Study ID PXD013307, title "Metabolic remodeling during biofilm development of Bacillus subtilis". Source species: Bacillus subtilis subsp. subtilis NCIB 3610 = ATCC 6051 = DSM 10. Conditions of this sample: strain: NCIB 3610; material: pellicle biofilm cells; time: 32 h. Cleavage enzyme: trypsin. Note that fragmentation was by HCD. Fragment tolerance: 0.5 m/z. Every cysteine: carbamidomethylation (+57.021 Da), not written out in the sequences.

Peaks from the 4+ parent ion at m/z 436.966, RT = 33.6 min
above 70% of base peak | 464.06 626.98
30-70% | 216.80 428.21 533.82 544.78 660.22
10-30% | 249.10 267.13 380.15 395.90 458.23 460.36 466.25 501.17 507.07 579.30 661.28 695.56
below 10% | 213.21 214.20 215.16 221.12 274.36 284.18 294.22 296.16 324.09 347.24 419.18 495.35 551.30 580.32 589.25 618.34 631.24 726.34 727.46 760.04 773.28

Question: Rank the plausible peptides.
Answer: ILEHWFENEDTRR
Estimated confidence: firm

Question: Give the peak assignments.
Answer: 216.80 (y3++); 274.36 (y4++); 395.90 (y6++); 460.36 (y7++); 464.06 (y10+++); 507.07 (y11+++); 533.82 (y8++); 544.78 (y12+++); 626.98 (y9++); 695.56 (y10++); 760.04 (y11++)